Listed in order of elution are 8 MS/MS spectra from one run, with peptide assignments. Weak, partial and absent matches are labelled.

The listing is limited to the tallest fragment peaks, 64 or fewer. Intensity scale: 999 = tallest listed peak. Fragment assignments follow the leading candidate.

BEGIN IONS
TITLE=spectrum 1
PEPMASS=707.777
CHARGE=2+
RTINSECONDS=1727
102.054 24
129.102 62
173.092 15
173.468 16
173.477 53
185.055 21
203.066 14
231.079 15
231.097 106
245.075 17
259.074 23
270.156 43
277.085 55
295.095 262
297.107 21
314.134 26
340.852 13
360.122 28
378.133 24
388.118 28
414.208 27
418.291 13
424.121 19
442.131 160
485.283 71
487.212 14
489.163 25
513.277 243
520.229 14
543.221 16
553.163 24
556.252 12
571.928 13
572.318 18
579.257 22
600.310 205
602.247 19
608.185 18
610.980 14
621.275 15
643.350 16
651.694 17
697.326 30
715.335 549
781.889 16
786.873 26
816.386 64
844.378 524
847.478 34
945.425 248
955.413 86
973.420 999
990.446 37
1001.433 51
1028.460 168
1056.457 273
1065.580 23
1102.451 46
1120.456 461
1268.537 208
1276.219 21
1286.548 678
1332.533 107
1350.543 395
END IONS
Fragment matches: -
ID: no peptide assigned
Measured neutral mass: 1413.539 Da

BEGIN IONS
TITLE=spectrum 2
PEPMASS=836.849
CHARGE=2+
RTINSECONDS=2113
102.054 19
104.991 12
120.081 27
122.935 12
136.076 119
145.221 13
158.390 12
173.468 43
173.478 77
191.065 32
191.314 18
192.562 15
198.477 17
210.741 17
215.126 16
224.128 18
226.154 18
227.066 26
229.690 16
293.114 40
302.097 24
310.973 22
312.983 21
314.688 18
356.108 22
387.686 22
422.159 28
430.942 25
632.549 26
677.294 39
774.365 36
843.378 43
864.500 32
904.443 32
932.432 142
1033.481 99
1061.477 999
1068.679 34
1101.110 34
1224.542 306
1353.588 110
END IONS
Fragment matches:
y2+	191.065
b6+	774.365
b8+	932.432
b9+	1061.477
b10+	1224.542
b11+	1353.588
b11++	677.294
y3-H2O+	302.097
a8+	904.443
a9+	1033.481
int(EY)	293.114
immonium E	102.054
immonium F	120.081
immonium Y	136.076
ID: FAHRDFSAEYEEDG (prob. 90%)
From protein: Apolipoprotein B-100 (APOB, P04114)
Location: 3949-3962
Organism: Homo sapiens
Measured neutral mass: 1671.683 Da

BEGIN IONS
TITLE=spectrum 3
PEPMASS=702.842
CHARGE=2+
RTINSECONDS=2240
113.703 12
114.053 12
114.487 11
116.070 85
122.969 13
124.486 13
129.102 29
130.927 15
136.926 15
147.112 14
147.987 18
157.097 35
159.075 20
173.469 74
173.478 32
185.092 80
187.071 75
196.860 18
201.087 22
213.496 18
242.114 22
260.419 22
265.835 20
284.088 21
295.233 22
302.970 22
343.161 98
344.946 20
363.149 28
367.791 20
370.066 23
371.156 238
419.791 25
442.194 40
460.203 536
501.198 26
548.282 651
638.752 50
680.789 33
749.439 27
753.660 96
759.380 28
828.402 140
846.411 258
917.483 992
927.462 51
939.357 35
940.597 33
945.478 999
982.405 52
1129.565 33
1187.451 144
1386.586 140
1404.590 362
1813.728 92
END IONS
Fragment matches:
y4+	363.149
y5+	460.203
b4+	548.282
b7+	759.380
b8+	846.411
b9+	945.478
b11+	1129.565
y2-H2O+	201.087
y5-H2O+	442.194
b8-H2O+	828.402
b9-H2O+	927.462
a9+	917.483
int(PS-CO)	157.097
int(GE-CO)	159.075
int(PS)	185.092
int(GE)	187.071
int(PSG)	242.114
int(PSGE)	371.156
ID: RIYDPGGSVPSGEA (prob. 90%)
From protein: TNFAIP3-interacting protein 1 (TNIP1, Q15025)
Location: 8-21
Organism: Homo sapiens
Measured neutral mass: 1403.669 Da

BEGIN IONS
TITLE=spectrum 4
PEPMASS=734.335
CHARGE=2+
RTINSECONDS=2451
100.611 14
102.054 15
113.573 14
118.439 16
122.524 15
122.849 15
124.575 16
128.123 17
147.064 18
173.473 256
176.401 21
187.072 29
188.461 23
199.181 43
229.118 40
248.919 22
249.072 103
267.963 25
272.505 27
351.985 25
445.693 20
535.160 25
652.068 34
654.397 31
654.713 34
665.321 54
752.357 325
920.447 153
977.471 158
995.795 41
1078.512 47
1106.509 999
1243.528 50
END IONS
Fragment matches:
y2+	249.072
b6+	665.321
b7+	752.357
b9+	920.447
b10+	977.471
b11+	1106.509
a2+	199.181
a11+	1078.512
int(GE)	187.072
int(ID)	229.118
immonium E	102.054
ID: ILEDHGSPAGEIDD (prob. 90%)
From protein: Pericentriolar material 1 protein (PCM1, Q15154)
Location: 1724-1737
Organism: Homo sapiens
Measured neutral mass: 1466.655 Da

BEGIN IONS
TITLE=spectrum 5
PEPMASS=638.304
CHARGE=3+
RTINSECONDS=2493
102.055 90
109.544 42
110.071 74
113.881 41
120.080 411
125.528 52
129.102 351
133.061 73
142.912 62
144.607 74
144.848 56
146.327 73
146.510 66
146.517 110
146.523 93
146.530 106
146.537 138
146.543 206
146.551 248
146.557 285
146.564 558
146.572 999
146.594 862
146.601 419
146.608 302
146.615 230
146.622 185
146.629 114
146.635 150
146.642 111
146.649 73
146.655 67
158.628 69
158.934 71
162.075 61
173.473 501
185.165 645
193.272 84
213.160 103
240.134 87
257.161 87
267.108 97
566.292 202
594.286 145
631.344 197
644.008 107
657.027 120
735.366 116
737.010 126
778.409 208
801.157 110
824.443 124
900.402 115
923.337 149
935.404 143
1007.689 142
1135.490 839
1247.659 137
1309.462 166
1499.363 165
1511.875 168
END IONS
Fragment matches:
y1+	133.061
y5+	631.344
y6+	778.409
y15++	900.402
b2+	213.160
b5+	594.286
b8+	935.404
b10+	1135.490
a2+	185.165
a5+	566.292
immonium E	102.055
immonium H	110.071
immonium F	120.080
ID: LVDEHPEDAEFEQKIN (prob. 90%)
From protein: Pericentriolar material 1 protein (PCM1, Q15154)
Location: 645-660
Organism: Homo sapiens
Measured neutral mass: 1911.890 Da

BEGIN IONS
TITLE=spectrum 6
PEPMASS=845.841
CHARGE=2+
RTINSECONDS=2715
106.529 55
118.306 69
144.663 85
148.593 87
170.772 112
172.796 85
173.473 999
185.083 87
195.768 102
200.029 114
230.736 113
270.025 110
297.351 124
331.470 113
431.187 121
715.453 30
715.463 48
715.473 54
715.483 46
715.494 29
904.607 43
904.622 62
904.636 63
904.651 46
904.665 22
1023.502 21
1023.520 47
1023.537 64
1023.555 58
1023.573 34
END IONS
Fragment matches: -
ID: unidentified
Measured neutral mass: 1689.667 Da

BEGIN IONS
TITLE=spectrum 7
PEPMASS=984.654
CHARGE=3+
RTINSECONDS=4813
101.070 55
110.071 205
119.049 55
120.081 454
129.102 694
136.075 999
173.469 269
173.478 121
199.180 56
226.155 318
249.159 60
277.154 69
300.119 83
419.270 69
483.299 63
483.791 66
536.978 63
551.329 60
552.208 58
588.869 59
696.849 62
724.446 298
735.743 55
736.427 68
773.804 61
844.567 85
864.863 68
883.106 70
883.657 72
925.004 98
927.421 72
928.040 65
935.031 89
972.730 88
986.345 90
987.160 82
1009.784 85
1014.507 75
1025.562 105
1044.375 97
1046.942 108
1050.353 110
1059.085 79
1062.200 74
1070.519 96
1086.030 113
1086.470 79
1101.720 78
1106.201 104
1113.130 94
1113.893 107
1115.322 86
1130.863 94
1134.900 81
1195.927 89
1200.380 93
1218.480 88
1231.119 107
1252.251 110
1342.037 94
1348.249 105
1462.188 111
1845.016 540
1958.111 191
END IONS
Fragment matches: -
ID: no reliable match
Measured neutral mass: 2950.940 Da

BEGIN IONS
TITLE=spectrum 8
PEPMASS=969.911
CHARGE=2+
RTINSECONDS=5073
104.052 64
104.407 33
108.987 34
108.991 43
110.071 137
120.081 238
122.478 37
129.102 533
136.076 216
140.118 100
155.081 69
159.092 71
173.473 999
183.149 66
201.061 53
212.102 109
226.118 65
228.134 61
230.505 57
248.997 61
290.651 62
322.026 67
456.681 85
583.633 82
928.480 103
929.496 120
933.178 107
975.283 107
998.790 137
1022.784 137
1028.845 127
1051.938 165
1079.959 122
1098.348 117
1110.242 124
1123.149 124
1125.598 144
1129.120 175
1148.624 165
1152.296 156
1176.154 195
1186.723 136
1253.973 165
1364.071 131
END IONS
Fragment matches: -
ID: unassigned
Measured neutral mass: 1937.807 Da

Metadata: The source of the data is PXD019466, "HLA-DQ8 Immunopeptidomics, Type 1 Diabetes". Organism of origin: Homo sapiens. Peptides presented by HLA-DQ8 were immunopurified from one EBV-transformed B lymphoblastoid cell line to identify linear, spliced and modified peptides. The design is a single sample split into HPLC fractions, with no comparison between conditions. Sample conditions: material: B lymphoblastoid cells (EBV-transformed), HLA-DQ8 immunopurified peptides; extract: anti-HLA-DQ immunoaffinity, acid elution. Measurement was carried out with no protease digestion. MS instrument: Orbitrap Fusion.